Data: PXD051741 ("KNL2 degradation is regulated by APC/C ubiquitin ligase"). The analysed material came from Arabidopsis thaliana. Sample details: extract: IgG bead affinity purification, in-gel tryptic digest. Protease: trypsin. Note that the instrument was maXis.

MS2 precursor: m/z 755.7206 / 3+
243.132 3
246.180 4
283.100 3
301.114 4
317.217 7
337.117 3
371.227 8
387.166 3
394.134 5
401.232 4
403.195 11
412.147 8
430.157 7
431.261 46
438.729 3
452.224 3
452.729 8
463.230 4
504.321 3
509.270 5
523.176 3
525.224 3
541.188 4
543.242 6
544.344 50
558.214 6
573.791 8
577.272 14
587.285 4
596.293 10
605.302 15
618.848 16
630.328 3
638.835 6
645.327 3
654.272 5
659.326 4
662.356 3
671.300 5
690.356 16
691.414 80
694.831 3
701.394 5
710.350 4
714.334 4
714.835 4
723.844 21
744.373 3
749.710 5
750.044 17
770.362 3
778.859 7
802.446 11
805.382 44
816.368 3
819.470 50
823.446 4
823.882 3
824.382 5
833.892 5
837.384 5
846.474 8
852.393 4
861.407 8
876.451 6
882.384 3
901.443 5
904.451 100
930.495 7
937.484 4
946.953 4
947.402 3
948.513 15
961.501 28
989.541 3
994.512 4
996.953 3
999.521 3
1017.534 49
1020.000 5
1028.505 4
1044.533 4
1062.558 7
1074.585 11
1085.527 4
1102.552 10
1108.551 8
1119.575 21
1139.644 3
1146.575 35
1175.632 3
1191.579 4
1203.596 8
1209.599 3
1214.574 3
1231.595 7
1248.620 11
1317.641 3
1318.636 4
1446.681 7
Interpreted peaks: -
Ranked matches: no confident match
Precursor neutral mass: 2264.140 Da